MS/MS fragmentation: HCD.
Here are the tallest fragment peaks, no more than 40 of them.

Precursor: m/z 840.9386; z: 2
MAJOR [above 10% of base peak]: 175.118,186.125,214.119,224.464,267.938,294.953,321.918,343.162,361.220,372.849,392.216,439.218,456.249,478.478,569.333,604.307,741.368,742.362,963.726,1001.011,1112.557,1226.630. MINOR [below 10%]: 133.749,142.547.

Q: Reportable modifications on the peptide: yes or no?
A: The answer is no.

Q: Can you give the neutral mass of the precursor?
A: Mass (neutral) 1679.863 Da, computed as (m/z − 1.00728) × 2.

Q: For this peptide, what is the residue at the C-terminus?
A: It is arginine (R).

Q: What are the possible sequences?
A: NVELLGSQVHQDSVR
How sure: 99%
Also possible: none in contention

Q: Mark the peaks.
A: y10 at 1112.557, y6 at 741.368, b3 at 343.162, b2 at 214.119, b4 at 456.249, y3 at 361.220, a2 at 186.125, y5 at 604.307, b4-NH3 at 439.218, y1 at 175.118, b5 at 569.333

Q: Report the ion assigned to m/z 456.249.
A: At m/z 456.249 the ion is b4, which denotes the first 4 residues (NVEL), charge 1+.

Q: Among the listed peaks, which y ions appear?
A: y1, y3, y5, y6 and y10.

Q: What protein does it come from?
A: Transmembrane protein 44 (TMEM44, Q2T9K0), residues 453 to 467.